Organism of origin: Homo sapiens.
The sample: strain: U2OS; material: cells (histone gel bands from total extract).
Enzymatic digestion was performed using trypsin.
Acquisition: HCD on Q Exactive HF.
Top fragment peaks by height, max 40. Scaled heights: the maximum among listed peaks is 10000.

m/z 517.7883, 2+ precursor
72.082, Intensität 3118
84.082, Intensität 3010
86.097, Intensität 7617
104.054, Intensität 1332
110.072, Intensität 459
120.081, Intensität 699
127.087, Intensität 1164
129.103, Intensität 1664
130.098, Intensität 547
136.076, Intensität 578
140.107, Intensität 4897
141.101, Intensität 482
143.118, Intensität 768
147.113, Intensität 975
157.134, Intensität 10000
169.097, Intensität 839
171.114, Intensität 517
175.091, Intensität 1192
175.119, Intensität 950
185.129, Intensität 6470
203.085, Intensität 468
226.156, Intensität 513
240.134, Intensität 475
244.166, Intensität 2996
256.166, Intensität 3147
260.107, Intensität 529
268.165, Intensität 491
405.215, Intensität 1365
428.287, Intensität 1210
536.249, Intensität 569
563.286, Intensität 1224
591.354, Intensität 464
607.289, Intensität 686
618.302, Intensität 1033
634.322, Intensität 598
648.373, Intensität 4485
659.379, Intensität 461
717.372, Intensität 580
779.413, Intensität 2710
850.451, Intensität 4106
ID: ALAMGYK[Propionyl]PK
P(correct): 90%
Formula: C48H79N11O12S
Precursor error: -1.0 ppm
Intensity explained: 74%
Cleavages seen: 7 of 8
Protein match: Trifunctional enzyme subunit beta, mitochondrial (HADHB, P55084)
Measured neutral mass: 1033.562 Da
Residues whose order the peaks leave open: A1-L2
Labelled peaks: 84.08 is immonium K-NH3, 86.10 is immonium L/I, 104.05 is immonium M, 129.10 is y1-H2O, 136.08 is immonium Y, 147.11 is y1, 157.13 is a2, 175.09 is int(AM-CO), 185.13 is b2, 203.09 is int(AM), 226.16 is y2-H2O, 244.17 is y2, 256.17 is b3, 260.11 is int(AMG), 405.22 is int(GYK[Propionyl]), 428.29 is y3, 591.35 is y4, 607.29 is b6, 648.37 is y5, 779.41 is y6, 850.45 is y7